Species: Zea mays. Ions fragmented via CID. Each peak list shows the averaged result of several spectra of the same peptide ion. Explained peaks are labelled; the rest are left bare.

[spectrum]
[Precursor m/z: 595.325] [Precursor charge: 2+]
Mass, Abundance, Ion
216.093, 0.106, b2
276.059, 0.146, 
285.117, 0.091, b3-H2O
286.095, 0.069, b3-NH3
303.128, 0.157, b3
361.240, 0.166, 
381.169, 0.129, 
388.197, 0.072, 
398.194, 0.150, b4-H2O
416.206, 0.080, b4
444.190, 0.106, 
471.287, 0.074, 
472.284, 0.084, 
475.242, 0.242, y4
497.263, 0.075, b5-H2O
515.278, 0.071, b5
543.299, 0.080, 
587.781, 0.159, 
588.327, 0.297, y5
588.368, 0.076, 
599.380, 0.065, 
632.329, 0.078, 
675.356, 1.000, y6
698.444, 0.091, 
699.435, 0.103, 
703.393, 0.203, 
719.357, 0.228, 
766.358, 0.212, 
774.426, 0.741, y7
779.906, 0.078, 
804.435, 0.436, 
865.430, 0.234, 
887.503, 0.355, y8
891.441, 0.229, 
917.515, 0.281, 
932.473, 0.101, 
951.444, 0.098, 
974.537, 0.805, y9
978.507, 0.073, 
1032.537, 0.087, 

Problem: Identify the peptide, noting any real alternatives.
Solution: SQSLVSLVNDK
Reliability: confident, 99%

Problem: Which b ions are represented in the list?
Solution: b2, b3, b4 and b5.